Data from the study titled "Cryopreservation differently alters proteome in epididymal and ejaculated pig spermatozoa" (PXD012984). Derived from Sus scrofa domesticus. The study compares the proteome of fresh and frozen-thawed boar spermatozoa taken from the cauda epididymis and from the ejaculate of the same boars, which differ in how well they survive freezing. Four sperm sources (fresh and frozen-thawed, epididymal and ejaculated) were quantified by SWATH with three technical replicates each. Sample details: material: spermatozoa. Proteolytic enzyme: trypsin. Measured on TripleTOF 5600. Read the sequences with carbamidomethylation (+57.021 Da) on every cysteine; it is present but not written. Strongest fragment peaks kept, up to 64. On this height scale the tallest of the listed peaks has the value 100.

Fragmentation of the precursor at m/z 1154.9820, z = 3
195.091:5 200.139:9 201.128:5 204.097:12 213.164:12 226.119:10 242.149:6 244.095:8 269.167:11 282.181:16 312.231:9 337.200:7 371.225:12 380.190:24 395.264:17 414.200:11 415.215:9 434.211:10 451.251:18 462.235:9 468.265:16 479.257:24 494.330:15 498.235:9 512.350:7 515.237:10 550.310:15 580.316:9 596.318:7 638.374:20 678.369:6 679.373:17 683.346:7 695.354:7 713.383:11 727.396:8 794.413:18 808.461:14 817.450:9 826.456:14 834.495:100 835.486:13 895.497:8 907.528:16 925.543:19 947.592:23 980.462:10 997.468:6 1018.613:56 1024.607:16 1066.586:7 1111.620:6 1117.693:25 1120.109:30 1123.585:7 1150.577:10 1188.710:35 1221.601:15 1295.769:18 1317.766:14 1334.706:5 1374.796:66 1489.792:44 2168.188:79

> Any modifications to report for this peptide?
No, none.

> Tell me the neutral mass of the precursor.
A neutral mass of 3461.924 Da follows from (m/z − 1.00728) × 3.

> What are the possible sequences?
LVVTVADQVVSLAPGPQVTVDGEAVALPVAVGHVR
Conf.: 0.99

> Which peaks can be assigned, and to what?
834.50: y8
2168.19: y22
1374.80: y14
1018.61: y10
1489.79: y15
1188.71: y12
1120.11: y23++
1117.69: y11
947.59: y9
638.37: y6
925.54: b9
1295.77: b13
395.26: b4-H2O
679.37: y14-NH3++
468.27: y4
282.18: int. LAP
907.53: b9-H2O
1024.61: b10
494.33: b5-H2O
550.31: y5-NH3
808.46: b8-H2O
826.46: b8
1317.77: y13
414.20: int. VADQ
226.12: int. PQ
312.23: b3
244.10: int. DQ
512.35: b5
242.15: int. AVA
1111.62: b11